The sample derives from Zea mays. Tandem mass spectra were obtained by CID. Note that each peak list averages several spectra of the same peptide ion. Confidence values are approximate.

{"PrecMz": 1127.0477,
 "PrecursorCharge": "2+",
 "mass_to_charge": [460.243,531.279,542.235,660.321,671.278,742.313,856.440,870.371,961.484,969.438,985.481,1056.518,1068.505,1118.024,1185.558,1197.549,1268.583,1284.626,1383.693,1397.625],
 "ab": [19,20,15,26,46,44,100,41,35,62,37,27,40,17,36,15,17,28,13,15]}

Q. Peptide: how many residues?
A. The peptide has 21 residues.

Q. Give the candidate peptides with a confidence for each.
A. SDEPLEAQVVEAEPVEAGQQK
Conf.: secure, 99%

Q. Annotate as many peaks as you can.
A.
460.24 y4
531.28 y5
660.32 y6
856.44 y8
985.48 y9
1056.52 y10
1185.56 y11
1284.63 y12
1383.69 y13
961.48 y18++
542.24 b5
671.28 b6
742.31 b7
870.37 b8
969.44 b9
1068.51 b10
1197.55 b11
1268.58 b12
1397.63 b13
1118.02 parent-H2O++